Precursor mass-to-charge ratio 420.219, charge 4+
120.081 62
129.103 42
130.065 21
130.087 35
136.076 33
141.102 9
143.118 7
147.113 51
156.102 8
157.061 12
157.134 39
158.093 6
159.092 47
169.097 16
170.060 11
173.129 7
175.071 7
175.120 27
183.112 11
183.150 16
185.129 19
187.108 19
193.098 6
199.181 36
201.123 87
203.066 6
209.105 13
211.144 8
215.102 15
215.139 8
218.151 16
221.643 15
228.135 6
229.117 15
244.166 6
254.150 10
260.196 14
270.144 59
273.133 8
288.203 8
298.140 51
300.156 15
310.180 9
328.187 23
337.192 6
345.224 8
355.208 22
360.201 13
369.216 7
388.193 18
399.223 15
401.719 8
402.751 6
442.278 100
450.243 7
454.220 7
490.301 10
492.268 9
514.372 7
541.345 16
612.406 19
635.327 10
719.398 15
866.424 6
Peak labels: 129.103 y1-18; 130.087 y1-17; 147.113 y1; 159.092 imm W; 187.108 a2; 201.123 y2-17; 215.102 b2; 218.151 y2; 228.135 internal GGL; 300.156 internal DIA; 310.180 b3-18; 328.187 b3; 355.208 y3; 360.201 y7^2+; 399.223 b4; 492.268 y4; 719.398 y7; 866.424 y8
Leading candidate: VDIAINWM[Oxidation]GGLHHAK, very strong
PTMs: oxidation on M8 | Monoisotopic mass: 1676.8457 Da | Matched intensity: 36% | Bonds covered: 9 of 14 | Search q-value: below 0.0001 | Protein's organism: Caenorhabditis elegans | Neutral mass: 1676.847 Da

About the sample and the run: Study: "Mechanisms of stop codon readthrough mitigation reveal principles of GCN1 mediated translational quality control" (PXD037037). The study covers Caenorhabditis elegans and Homo sapiens. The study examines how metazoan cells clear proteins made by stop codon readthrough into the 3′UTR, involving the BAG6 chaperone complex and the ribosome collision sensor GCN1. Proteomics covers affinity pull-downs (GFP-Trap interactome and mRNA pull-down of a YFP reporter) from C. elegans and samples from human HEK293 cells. Protease for the digest: trypsin. Acquired on Q Exactive HF with HCD.